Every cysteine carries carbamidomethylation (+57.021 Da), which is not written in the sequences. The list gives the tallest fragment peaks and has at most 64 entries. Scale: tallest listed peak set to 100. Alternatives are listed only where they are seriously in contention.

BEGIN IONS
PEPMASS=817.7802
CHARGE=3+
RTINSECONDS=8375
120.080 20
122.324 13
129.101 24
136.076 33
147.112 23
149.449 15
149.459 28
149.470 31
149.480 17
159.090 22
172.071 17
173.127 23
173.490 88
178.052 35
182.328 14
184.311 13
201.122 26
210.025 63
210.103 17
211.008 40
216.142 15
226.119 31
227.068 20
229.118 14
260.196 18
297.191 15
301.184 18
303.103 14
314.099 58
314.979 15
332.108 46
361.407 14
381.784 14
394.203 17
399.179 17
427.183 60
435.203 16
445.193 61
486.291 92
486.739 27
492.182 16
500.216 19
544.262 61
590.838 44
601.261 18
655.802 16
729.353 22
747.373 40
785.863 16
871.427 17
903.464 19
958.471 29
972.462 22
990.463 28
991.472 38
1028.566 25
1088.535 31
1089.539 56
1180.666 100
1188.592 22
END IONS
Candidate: APSFSVSAPQVSIPDVNVNLKGPK, tentative
Neutral mass: 2450.319 Da
Annotated peaks: 120.080 is F immonium, 129.101 is y1-H2O, 147.112 is y1, 301.184 is y3, 590.838 is y11++, 729.353 is b8-H2O, 747.373 is b8, 972.462 is b10, 1180.666 is y11

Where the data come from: Derived from Mus musculus. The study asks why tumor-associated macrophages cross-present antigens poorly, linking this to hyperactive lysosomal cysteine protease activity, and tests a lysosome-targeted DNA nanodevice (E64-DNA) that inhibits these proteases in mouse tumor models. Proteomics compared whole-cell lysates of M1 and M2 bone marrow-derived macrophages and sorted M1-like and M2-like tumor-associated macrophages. The digest was prepared with trypsin. Spectra from Orbitrap Fusion Lumos, fragmentation method HCD.